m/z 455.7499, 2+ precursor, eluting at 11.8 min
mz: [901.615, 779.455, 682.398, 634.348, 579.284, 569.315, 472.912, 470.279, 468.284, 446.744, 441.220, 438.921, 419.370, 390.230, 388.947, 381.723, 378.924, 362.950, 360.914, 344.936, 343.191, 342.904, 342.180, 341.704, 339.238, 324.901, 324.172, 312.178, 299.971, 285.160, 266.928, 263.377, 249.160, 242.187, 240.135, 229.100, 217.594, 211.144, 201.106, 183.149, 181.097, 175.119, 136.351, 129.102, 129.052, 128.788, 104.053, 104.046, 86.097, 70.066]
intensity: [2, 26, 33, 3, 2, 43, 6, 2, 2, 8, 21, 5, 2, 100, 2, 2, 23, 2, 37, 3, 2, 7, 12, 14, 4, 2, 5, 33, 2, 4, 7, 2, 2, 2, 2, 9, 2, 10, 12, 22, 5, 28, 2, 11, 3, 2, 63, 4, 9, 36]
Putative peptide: MPLKEHR
P(correct): 99%
Modifications: none | Calculated monoisotopic mass: 909.4855 Da | Intensity explained: 78% | Backbone bonds with an ion: 6 of 6 | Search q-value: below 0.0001 | Stretches of unproven order: none
Explained peaks:
70.066: P immonium
86.097: L/I immonium
104.053: M immonium
175.119: y1
183.149: internal PL-CO
201.106: a2
211.144: internal PL
229.100: b2
242.187: internal LK
285.160: y4²⁺
312.178: y2
324.172: b3-H2O
339.238: internal PLK
341.704: y5²⁺
342.180: b3
390.230: y6²⁺
441.220: y3
446.744: parent-H2O²⁺
468.284: internal PLKE
470.279: b4
569.315: y4
682.398: y5
779.455: y6

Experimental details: The sample was sourced from Bacillus atrophaeus ATCC 9372. Sample details: strain: ATCC 9372; material: spores; extract: SDS-PAGE single band, trypsin digest. The digest was prepared with trypsin. Mass spectrometer used: Q Exactive HF.